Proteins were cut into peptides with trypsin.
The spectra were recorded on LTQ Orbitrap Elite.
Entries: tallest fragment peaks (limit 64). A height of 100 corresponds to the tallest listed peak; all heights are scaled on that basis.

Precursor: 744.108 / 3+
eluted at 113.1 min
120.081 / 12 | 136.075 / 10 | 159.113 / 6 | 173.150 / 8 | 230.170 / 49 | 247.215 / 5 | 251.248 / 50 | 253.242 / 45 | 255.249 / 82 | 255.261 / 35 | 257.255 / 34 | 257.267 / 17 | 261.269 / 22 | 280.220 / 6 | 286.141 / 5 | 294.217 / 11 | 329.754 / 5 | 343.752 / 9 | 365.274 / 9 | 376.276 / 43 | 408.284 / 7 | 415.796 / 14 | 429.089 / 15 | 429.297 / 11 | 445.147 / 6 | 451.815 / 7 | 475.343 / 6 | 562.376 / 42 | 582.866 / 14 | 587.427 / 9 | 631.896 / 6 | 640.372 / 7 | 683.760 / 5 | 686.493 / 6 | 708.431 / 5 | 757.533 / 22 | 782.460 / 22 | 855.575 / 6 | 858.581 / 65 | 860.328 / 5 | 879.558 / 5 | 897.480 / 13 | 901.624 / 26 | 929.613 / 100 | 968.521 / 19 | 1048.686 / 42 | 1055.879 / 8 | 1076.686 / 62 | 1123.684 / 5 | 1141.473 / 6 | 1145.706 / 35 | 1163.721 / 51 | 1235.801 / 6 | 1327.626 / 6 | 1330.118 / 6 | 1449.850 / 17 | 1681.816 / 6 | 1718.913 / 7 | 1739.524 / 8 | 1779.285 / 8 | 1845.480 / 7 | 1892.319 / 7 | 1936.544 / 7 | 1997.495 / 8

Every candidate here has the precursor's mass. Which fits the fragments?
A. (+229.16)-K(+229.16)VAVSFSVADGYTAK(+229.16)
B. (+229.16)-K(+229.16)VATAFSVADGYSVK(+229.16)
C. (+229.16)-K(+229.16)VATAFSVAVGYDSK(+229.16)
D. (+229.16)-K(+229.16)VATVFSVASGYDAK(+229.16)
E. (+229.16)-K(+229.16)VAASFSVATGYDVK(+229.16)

Best fit: B
b and y ion matches: 6 for A, 16 for B, 13 for C, 7 for D and 7 for E.

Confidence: 99%
Fragment matches:
  120.08 imm. F
  136.08 imm. Y
  230.17 cleaved tag
  286.14 int(VAD)
  294.22 b1 2+
  343.75 b2 2+
  376.28 y1
  475.34 y2
  562.38 y3
  587.43 b1
  631.90 b8 2+
  686.49 b2
  757.53 b3
  782.46 y5
  858.58 b4
  897.48 y6
  901.62 a5
  929.61 b5
  968.52 y7
  1048.69 a6
  1076.69 b6
  1145.71 b7-H2O
  1163.72 b7